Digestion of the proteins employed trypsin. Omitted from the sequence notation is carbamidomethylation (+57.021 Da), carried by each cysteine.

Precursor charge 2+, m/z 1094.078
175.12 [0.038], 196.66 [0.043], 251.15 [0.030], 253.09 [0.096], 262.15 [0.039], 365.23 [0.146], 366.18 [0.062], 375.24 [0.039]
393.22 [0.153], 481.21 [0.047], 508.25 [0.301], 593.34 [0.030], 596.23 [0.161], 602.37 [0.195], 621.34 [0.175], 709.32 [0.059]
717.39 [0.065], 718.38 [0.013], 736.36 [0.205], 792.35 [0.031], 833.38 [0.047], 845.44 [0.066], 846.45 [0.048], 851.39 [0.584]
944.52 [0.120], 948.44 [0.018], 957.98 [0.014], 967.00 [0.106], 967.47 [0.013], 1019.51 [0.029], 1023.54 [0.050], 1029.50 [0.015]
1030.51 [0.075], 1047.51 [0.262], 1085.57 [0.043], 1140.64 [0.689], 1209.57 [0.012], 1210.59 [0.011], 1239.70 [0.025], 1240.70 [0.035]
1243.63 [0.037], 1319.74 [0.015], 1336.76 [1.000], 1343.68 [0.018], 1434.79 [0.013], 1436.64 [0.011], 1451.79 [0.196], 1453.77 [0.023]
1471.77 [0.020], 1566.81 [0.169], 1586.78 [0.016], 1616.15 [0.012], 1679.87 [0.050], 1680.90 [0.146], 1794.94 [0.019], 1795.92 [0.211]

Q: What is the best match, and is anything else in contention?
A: AALHDLDDPVPVVQDQVISR, near certain, 99%

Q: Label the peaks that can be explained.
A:
- y1, 175.12
- y2, 262.15
- y3, 375.24
- y5, 602.37
- y6, 717.39
- y7, 845.44
- y8, 944.52
- y10, 1140.64
- y11, 1239.70
- y12, 1336.76
- y13, 1451.79
- y14, 1566.81
- y15, 1679.87
- y16, 1794.94
- b4, 393.22
- b5, 508.25
- b6, 621.34
- b7, 736.36
- b8, 851.39
- b9, 948.44
- b10, 1047.51
- b12, 1243.63
- y12-NH3, 1319.74
- y17-NH3^2, 957.98
- b8-H2O, 833.38
- b10-H2O, 1029.50
- b17-NH3, 1795.92
- a4, 365.23
- a6, 593.34
- a10, 1019.51
- parent-NH3^2, 1085.57
- int(LH), 251.15
- int(HD), 253.09
- int(LHD), 366.18
- int(HDLD), 481.21
- y11+i, 1240.70

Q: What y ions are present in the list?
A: y1, y2, y3, y5, y6, y7, y8, y10, y11, y12, y13, y14, y15 and y16.

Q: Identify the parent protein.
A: Protein transport protein SEC24 (SMACR_03493, A0A8S8ZGI0), residues 248 to 267.

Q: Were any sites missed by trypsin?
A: Zero missed sites.